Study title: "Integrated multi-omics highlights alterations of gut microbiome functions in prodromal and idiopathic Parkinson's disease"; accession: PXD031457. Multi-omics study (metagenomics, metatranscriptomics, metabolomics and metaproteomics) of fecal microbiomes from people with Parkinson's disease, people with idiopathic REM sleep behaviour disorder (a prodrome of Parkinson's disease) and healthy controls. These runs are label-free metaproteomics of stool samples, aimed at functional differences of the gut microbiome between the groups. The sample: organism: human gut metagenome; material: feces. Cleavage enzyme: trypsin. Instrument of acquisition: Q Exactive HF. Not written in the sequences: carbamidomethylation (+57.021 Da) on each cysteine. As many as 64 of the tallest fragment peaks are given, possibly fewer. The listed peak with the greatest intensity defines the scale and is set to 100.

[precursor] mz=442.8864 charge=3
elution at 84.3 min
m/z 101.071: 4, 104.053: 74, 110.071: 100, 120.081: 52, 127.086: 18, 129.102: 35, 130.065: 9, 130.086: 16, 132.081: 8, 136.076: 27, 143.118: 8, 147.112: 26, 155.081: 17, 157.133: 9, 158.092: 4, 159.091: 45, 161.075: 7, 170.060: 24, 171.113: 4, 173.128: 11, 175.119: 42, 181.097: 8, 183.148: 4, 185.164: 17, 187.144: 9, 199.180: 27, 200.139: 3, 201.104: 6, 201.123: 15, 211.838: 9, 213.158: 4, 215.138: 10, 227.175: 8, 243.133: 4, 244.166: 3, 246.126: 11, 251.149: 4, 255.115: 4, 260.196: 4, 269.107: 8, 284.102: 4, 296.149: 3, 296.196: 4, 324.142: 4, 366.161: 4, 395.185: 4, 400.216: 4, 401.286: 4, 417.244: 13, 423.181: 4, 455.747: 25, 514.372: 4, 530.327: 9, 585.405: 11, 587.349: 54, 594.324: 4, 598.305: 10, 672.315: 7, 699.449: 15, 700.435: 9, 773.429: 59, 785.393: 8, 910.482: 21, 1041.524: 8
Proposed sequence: MGPMHWGILER
Certainty: firm, 99%
Molecular formula: C59H91N17O14S2 | Theoretical neutral mass: 1325.6373 Da | Mass error: +0.1 ppm | Bond coverage: 8 of 10 | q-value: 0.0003
Peak annotations: M immonium 104.05 | H immonium 110.07 | GP-CO internal 127.09 | GI-CO internal 143.12 | GP internal 155.08 | y1-NH3+ 158.09 | W immonium 159.09 | a2+ 161.08 | GI internal 171.11 | y1+ 175.12 | IL-CO internal 199.18 | LE-CO internal 215.14 | IL internal 227.18 | LE internal 243.13 | MH internal 269.11 | HW-CO internal 296.15 | HW internal 324.14 | PMH internal 366.16 | y3-NH3+ 400.22 | y3+ 417.24 | GPMH internal 423.18 | y7++ 455.75 | y4+ 530.33 | y5+ 587.35 | y10++ 598.31 | y6+ 773.43 | y7+ 910.48 | y8+ 1041.52